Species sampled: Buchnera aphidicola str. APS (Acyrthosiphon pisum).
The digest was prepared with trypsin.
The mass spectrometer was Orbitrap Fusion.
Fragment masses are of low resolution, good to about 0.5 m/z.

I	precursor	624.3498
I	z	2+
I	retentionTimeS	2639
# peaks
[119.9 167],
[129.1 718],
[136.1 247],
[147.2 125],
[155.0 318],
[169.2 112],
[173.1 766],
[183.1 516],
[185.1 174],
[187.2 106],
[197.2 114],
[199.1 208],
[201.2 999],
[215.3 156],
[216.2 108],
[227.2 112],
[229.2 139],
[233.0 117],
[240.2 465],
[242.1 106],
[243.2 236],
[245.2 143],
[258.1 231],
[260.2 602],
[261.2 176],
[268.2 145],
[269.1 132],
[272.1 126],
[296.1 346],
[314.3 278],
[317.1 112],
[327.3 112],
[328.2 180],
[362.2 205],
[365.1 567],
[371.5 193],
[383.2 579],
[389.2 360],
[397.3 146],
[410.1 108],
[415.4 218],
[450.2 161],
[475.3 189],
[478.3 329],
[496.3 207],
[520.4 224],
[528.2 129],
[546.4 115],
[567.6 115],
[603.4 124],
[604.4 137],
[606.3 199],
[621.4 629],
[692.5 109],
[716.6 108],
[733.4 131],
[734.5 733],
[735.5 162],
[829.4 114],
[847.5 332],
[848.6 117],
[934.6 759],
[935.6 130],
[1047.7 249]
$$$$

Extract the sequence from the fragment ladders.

Charge 2+ and m/z 624.3498 put the neutral mass of the precursor at 1246.685 Da.

The y-ion series, read from the C-terminus, with a start of 19.018 (water plus a proton):
y2 260.2: +241.2 = a gap that fits K/Q + L/I (order open)
y3 389.2: +129.0 = E
y4 520.4: +131.2 = M
y5 621.4: +101.0 = T
y6 734.5: +113.1 = L/I
y7 847.5: +113.0 = L/I
y8 934.6: +87.1 = S
y9 1047.7: +113.1 = L/I
Final y -> MH+: 200.0 = a gap that fits A + E, or L/I + S, or T + V (order open)

For the b series, read from the N-terminus and start from a proton (1.007):
b2 201.2: +200.2 = a gap that fits A + E, or L/I + S, or T + V (order open)
b3 314.3: +113.1 = L/I

Result: [200.2 Da]LSLLTME[241.2 Da], incomplete where a mass is shown. Read L as L or I.

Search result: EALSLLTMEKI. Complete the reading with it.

Gap 200.2 -> EA (200.080)
Gap 241.2 -> KI (241.179)
Total: 1246.684 Da calculated, 1246.685 Da from the precursor.

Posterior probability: 0.99
Ion assignments: 173.1 a2; 183.1 b2-H2O; 201.2 b2; 243.2 y2-NH3; 260.2 y2; 296.1 b3-H2O; 314.3 b3; 383.2 b4-H2O; 389.2 y3; 496.3 b5-H2O; 520.4 y4; 603.4 y5-H2O; 604.4 y5-NH3; 621.4 y5; 734.5 y6; 735.5 y6 iso1; 847.5 y7; 848.6 y7 iso1; 934.6 y8; 935.6 y8 iso1; 1047.7 y9